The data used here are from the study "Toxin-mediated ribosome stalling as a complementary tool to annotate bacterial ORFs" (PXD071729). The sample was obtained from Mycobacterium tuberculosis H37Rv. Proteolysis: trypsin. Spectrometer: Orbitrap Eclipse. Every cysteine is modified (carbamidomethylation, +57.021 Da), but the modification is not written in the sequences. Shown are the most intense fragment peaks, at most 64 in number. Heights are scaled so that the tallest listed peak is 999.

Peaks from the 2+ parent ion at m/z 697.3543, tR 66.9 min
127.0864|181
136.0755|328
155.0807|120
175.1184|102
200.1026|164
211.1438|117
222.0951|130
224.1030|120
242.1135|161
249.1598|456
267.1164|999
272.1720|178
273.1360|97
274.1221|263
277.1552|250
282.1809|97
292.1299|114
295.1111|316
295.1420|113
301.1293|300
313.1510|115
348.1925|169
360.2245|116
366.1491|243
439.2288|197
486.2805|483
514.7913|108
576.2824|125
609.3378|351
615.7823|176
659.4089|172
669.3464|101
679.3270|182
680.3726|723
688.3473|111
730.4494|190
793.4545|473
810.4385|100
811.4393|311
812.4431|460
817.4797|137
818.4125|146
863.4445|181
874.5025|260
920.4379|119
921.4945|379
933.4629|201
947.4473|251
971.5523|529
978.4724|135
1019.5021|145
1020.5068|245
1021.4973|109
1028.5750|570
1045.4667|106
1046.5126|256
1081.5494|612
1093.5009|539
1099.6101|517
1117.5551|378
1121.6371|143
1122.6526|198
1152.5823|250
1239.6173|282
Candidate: LYAVELEHYEK
Chance of being right: 80%
Competing matches: GPSACQIAGITYR (prob. 10%)
More than one sequence is compatible with the scan.
Neutral mass: 1392.694 Da
Identified fragments (top candidate):
249.1598,a2
1117.5551,y9
136.0755,imm Y
1046.5126,y8
947.4473,y7
277.1552,b2
348.1925,b3
818.4125,y6
576.2824,y4
688.3473,p-H2O²⁺
Apparently also in the isolation window: MYAGPGSASLVAAAK (2+), giving b2 295.1111, y4 360.2245, b3 366.1491, y7 659.4089, y8 730.4494, y9 817.4797, y10 874.5025, y11 971.5523, y12 1028.5750, y13 1099.6101